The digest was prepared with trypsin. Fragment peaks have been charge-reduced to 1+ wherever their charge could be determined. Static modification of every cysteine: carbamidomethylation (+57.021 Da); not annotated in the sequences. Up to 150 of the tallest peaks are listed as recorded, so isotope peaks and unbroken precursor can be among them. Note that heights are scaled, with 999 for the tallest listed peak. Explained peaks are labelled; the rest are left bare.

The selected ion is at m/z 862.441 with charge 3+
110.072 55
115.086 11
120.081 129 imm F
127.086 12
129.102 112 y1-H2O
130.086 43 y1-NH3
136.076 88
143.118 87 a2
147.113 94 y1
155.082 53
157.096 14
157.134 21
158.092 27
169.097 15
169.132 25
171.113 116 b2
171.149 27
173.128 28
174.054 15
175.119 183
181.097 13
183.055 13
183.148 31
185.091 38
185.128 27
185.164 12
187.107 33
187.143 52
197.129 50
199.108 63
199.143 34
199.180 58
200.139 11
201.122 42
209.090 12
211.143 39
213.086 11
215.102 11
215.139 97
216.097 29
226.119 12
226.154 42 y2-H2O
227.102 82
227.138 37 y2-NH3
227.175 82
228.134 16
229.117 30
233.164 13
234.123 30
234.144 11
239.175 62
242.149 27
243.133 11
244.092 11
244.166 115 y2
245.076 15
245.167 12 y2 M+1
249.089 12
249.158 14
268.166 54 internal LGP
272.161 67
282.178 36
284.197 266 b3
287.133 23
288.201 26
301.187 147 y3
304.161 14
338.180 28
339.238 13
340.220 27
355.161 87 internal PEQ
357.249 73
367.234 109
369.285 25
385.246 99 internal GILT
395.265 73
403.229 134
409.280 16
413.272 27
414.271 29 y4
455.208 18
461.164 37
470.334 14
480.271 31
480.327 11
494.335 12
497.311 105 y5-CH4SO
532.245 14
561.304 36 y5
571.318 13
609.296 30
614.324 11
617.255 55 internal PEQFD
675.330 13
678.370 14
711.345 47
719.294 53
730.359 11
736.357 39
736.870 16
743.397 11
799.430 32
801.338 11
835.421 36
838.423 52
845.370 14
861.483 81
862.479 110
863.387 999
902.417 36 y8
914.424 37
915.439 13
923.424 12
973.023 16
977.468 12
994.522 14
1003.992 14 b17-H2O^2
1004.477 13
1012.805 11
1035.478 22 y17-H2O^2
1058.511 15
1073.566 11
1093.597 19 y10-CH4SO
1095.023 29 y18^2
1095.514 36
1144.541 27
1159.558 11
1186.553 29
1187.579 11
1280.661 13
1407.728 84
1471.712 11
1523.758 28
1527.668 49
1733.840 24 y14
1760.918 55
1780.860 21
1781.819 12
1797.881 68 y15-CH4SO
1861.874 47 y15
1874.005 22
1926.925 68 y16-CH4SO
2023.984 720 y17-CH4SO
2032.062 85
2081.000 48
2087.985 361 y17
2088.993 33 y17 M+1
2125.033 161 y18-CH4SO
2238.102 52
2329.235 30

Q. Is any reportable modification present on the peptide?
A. Yes. Mods: oxidation on M18.

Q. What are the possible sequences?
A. LGILTPEQFDQWVRPEDM[Oxidation]LGPK (near certain)

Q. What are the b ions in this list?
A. b2 and b3.

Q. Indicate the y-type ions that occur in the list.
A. y1, y2, y3, y4, y5, y8, y14, y15, y17 and y18.